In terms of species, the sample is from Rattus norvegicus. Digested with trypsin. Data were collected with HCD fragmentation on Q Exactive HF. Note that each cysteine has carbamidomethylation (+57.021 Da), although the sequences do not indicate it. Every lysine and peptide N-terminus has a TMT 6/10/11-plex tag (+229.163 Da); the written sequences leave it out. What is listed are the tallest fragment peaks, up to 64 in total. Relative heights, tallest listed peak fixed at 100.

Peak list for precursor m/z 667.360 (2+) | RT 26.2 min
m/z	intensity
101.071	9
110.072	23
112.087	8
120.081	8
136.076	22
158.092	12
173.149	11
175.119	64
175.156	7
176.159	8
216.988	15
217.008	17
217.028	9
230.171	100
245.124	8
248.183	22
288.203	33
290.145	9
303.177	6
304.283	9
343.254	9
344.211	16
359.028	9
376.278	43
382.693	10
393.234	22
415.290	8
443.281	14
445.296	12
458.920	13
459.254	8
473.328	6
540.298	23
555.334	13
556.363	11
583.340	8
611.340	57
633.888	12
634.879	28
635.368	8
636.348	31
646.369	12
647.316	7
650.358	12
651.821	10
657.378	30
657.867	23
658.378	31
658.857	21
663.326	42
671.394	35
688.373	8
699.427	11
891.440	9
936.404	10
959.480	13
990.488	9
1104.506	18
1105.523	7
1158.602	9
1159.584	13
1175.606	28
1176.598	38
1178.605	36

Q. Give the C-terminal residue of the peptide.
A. R, arginine.

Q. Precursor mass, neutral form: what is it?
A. Taking the proton mass 1.00728 off the m/z and then multiplying by 2 gives 1332.705 Da.

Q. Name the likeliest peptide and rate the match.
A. NVIDCQLSR (high)

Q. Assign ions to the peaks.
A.
m/z 175.119: y1
m/z 663.326: y5
m/z 891.440: y7
m/z 990.488: y8
m/z 344.211: b1
m/z 443.281: b2
m/z 556.363: b3
m/z 671.394: b4
m/z 959.480: b6
m/z 1159.584: b8
m/z 158.092: y1-NH3
m/z 245.124: y2-NH3
m/z 415.290: a2
m/z 658.857: prec-NH3²⁺
m/z 101.071: immonium Q
m/z 112.087: immonium R-NH3
m/z 230.171: tag ion

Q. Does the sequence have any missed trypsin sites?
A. No, none.

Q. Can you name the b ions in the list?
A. b1, b2, b3, b4, b6 and b8.